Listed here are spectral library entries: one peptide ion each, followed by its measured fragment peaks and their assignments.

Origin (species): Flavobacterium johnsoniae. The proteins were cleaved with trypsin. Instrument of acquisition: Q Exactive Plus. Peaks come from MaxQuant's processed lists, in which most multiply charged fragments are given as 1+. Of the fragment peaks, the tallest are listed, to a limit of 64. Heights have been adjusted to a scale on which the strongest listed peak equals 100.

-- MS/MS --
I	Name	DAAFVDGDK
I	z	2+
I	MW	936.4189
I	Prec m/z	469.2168
m/z | norm. int. % | assignment
65.2166 | 5 | 
70.0296 | 10 | 
70.0660 | 13 | 
72.0814 | 34 | immonium V
74.0608 | 20 | 
84.0449 | 13 | 
84.0814 | 100 | immonium K-NH3
86.0971 | 63 | 
88.0399 | 10 | a1
96.8869 | 5 | 
100.0759 | 8 | 
102.0553 | 12 | 
102.0923 | 5 | 
111.9970 | 5 | 
120.0810 | 61 | immonium F
127.0508 | 6 | 
129.1026 | 48 | y1-H2O
130.0864 | 21 | y1-NH3
136.0757 | 26 | 
138.0915 | 51 | 
138.5239 | 5 | 
141.0654 | 14 | 
147.1127 | 43 | y1
155.1179 | 8 | 
159.0767 | 49 | a2
186.1250 | 5 | 
187.0714 | 39 | b2
191.1177 | 8 | 
219.1138 | 6 | 
233.7831 | 5 | 
234.9293 | 5 | 
235.1675 | 9 | 
258.1075 | 6 | b3
262.1391 | 7 | y2
283.3662 | 6 | 
298.1402 | 10 | 
319.1585 | 12 | y3
339.1294 | 7 | 
348.1853 | 11 | 
355.1268 | 7 | 
411.2245 | 10 | 
416.8659 | 7 | 
434.1880 | 12 | y4
434.8681 | 6 | 
474.3300 | 20 | 
519.2978 | 14 | 
533.2570 | 9 | y5
634.3229 | 40 | 
680.3281 | 19 | y6
730.9335 | 6 | 
751.3561 | 14 | y7
790.3673 | 6 | 
816.4276 | 74 | 
Assignment confidence: 0.99

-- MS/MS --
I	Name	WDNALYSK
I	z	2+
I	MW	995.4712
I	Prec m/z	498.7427
m/z | norm. int. % | assignment
70.0654 | 17 | 
72.0812 | 24 | 
84.0445 | 9 | 
84.0810 | 35 | immonium K-NH3
86.0966 | 100 | immonium L/I
87.0553 | 8 | immonium N
88.0395 | 7 | immonium D
97.7450 | 8 | 
101.0708 | 16 | 
102.0544 | 7 | 
110.0709 | 16 | 
120.0804 | 42 | 
129.1016 | 44 | y1-H2O
130.0646 | 20 | 
130.0854 | 15 | y1-NH3
130.0966 | 7 | 
132.0800 | 5 | 
136.0747 | 28 | immonium Y
143.1167 | 6 | 
147.1116 | 27 | y1
159.0767 | 11 | 
159.0907 | 54 | immonium W
170.0592 | 33 | 
173.1274 | 86 | 
175.1184 | 13 | 
187.1434 | 15 | 
201.1222 | 28 | 
215.1376 | 9 | 
234.1427 | 16 | y2
255.1082 | 5 | 
260.1951 | 18 | 
285.0838 | 14 | 
301.1137 | 8 | internal DNA
302.1104 | 9 | b2
324.1466 | 6 | 
329.0688 | 5 | 
338.1792 | 8 | 
397.2075 | 14 | y3
400.1244 | 5 | 
414.1931 | 7 | internal DNAL
470.3038 | 6 | 
490.2311 | 9 | prec-NH3^2
565.3034 | 9 | 
603.2684 | 6 | 
665.3767 | 11 | 
695.3737 | 12 | y6
793.4134 | 15 | 
794.4188 | 57 | 
810.3906 | 19 | y7
Assignment confidence: 0.99

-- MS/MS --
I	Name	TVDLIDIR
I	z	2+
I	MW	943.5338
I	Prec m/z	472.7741
m/z | norm. int. % | assignment
70.0658 | 4 | 
72.0813 | 8 | immonium V
74.0606 | 4 | a1
84.0448 | 5 | 
84.0812 | 5 | 
85.1425 | 1 | 
86.0970 | 18 | immonium L/I
101.0712 | 8 | 
102.0556 | 1 | 
106.0488 | 2 | 
110.0714 | 3 | 
112.1115 | 1 | 
120.0807 | 10 | 
129.1022 | 11 | 
130.0860 | 3 | 
136.0752 | 5 | 
143.1177 | 6 | 
147.0365 | 1 | 
147.1123 | 5 | 
161.2142 | 1 | 
173.1283 | 100 | a2
175.1183 | 7 | y1
185.4057 | 2 | 
201.1231 | 23 | b2
215.1375 | 2 | 
229.1178 | 3 | internal DL
288.2028 | 50 | y2
316.1499 | 10 | b3
360.2473 | 4 | 
385.2580 | 1 | 
403.2267 | 4 | y3
449.1415 | 3 | 
516.3130 | 5 | y4
528.5425 | 1 | 
629.3968 | 14 | y5
662.5660 | 2 | 
677.5442 | 1 | 
718.5513 | 2 | 
744.4241 | 67 | y6
824.4344 | 2 | 
Assignment confidence: 0.99